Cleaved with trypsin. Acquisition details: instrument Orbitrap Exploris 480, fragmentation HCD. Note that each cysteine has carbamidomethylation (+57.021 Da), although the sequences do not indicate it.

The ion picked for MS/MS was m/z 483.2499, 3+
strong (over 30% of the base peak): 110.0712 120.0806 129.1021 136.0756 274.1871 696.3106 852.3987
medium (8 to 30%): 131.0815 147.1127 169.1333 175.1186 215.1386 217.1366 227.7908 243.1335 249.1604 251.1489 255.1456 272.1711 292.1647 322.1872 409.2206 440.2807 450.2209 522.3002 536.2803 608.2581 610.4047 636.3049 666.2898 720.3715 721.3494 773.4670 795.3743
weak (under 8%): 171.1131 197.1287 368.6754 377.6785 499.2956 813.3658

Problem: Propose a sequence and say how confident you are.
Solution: {"SALHILFSEDSTK": 0.99}

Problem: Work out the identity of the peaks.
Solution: {"129.1021": "y1-H2O", "110.0712": "imm(H)", "120.0806": "imm(F)", "666.2898": "y6", "409.2206": "b4", "147.1127": "y1", "522.3002": "b5", "131.0815": "a2", "450.2209": "y4", "813.3658": "y7"}